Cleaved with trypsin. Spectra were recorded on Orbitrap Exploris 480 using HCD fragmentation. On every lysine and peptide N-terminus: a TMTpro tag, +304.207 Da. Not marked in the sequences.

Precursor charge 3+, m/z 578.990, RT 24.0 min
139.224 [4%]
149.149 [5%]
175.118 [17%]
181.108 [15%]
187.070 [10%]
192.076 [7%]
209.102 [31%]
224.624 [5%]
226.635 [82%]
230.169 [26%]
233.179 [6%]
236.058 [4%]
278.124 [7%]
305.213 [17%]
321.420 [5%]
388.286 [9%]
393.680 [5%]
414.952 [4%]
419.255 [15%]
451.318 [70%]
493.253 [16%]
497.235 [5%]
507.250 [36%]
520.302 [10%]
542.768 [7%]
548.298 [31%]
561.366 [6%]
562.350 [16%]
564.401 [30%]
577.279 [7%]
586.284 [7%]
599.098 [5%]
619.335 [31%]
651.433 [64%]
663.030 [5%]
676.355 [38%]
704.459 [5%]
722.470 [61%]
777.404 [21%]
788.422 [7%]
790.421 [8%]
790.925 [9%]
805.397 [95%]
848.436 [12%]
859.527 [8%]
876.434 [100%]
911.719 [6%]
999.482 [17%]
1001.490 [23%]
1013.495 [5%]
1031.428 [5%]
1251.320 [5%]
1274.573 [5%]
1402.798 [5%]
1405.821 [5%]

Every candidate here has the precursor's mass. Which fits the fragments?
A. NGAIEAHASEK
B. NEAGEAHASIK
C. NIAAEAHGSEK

B, NEAGEAHASIK.

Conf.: 99%
Matched peaks: int. AH-CO at 181.108 | int. GE at 187.070 | int. AH at 209.102 | cleaved tag at 305.213 | b1+ at 419.255 | y1+ at 451.318 | b7++ at 507.250 | a2+ at 520.302 | b8++ at 542.768 | b2+ at 548.298 | y2+ at 564.401 | b9-H2O++ at 577.279 | b9++ at 586.284 | b3+ at 619.335 | y3+ at 651.433 | b4+ at 676.355 | y4-H2O+ at 704.459 | y4+ at 722.470 | a5+ at 777.404 | b5+ at 805.397 | a6+ at 848.436 | y5+ at 859.527 | b6+ at 876.434 | b7+ at 1013.495